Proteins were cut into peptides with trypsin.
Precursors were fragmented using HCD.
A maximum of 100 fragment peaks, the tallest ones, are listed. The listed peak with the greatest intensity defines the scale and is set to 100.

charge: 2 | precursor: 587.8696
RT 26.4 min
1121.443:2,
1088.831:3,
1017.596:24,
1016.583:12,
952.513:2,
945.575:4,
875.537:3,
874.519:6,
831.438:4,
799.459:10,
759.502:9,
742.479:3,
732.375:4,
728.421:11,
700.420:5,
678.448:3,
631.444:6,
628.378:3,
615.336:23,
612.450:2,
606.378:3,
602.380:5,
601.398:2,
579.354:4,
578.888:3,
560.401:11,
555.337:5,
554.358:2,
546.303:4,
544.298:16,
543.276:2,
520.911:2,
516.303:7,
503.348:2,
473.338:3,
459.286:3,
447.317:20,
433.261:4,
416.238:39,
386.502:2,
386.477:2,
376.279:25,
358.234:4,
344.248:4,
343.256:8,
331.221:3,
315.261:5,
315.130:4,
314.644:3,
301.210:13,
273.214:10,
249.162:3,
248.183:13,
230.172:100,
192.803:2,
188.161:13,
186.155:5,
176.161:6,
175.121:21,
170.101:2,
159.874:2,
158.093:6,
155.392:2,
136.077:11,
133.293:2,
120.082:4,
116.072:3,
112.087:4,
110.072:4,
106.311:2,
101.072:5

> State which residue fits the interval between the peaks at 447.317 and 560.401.
The match is leucine or isoleucine (L/I): gap 113.084, residue mass 113.084.

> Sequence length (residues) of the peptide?
7 residues in total.

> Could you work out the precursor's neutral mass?
With 1.00728 as the proton mass, (m/z − 1.00728) × 2 = 1173.725 Da.

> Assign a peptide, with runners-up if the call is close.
{"[+229.1629]-ADQALAK[+229.1629]": "almost certain"}

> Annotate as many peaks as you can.
376.279 y1; 447.317 y2; 560.401 y3; 631.444 y4; 759.502 y5; 301.210 b1; 416.238 b2; 544.298 b3; 615.336 b4; 728.421 b5; 799.459 b6; 742.479 y5-NH3; 273.214 a1; 516.303 a3; 579.354 p-NH3^2; 101.072 Imm-Q; 230.172 intact tag